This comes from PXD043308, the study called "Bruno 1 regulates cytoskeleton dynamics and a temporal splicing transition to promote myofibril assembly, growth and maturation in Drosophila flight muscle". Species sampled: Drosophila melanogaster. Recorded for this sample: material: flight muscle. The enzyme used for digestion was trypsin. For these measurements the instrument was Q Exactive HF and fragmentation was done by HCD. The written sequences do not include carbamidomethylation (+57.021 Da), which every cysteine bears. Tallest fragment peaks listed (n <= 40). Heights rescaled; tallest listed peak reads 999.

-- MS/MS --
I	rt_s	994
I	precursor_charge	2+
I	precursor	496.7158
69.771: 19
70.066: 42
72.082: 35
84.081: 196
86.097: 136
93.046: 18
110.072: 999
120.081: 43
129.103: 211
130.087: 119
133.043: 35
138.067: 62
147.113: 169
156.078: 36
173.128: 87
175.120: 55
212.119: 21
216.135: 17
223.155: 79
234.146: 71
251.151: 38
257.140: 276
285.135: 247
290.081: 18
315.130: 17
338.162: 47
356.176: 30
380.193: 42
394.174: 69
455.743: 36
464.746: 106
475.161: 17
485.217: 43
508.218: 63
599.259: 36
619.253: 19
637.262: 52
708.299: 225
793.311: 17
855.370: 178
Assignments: {"y(1)": 147.113, "y(2)": 234.146, "y(3)": 394.174, "y(4)": 508.218, "y(5)": 637.262, "y(6)": 708.299, "y(7)": 855.370, "b(2)": 285.135, "b(3)": 356.176, "b(4)": 485.217, "b(5)": 599.259, "y(1)-H2O": 129.103, "y(1)-NH3": 130.087, "y(2)-H2O": 216.135, "y(5)-H2O": 619.253, "b(3)-H2O": 338.162, "a(2)": 257.140, "internal AEN": 315.130, "internal AENC": 475.161, "immonium K-NH3": 84.081, "immonium H": 110.072, "immonium F": 120.081, "immonium C(cam)": 133.043}
Peptide call: HFAENCSK (0.99)
Modified residues: only the fixed ones
Elemental formula: C41H61N13O14S
Calculated mass: 991.4182 Da
Matched intensity: 79%
Bond coverage: 7 of 7
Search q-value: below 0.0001
From protein: Short stop, isoform H (shot, A1Z9J3)
Residues: 6012-6019
Observed mass: 991.417 Da